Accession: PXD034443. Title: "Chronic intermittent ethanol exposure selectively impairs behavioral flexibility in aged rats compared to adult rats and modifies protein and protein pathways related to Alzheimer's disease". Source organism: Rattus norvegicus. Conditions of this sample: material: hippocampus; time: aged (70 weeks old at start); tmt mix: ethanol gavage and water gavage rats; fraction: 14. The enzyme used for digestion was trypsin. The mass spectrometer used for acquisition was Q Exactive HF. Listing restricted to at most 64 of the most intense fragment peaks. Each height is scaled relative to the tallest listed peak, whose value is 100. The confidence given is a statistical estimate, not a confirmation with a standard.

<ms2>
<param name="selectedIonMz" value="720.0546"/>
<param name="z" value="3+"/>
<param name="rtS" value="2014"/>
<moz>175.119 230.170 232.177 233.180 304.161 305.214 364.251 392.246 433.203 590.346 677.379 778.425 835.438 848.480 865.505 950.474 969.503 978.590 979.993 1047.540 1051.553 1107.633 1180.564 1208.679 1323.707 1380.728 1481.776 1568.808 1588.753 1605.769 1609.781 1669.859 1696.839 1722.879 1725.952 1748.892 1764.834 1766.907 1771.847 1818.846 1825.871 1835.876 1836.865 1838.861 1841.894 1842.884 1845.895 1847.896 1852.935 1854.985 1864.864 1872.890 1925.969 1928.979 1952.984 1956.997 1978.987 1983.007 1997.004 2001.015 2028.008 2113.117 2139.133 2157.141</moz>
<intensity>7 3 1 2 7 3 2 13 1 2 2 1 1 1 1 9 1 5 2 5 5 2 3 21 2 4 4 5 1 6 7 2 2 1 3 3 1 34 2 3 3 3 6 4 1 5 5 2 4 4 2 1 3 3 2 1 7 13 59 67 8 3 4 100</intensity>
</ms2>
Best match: [TMTpro]-SPTSTGDTELK[TMTpro]EER, confident, 99%
Modifications: a TMTpro tag on the N-terminus and a TMTpro tag on K11 | Elemental formula: C78[13C]14H154N20[15N]4O34 | Calculated mass: 2157.1410 Da | Precursor error: +0.4 ppm | Share of listed intensity explained: 29% | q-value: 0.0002 | Source protein: MAP/microtubule affinity-regulating kinase 4 (Mark4, D4A6T9) | Residues whose order the peaks leave open: none
Assigned peaks:
| m/z | ion |
|---|---|
| 1766.91 | y13 |
| 1208.68 | y7 |
| 392.25 | b1 |
| 950.47 | b7 |
| 175.12 | y1 |
| 304.16 | y2 |
| 1568.81 | y11 |
| 978.59 | y5 |
| 1854.99 | b12 |
| 1380.73 | y9 |
| 1481.78 | y10 |
| 305.21 | whole tag |
| 1725.95 | b11 |
| 1748.89 | y13-H2O |
| 1180.56 | b9 |
| 364.25 | a1 |
| 590.35 | b3 |
| 677.38 | b4 |
| 1323.71 | y8 |
| 1107.63 | y6 |
| 1669.86 | y12 |
| 848.48 | y4-NH3 |
| 778.43 | b5 |
| 865.51 | y4 |
| 433.20 | y3 |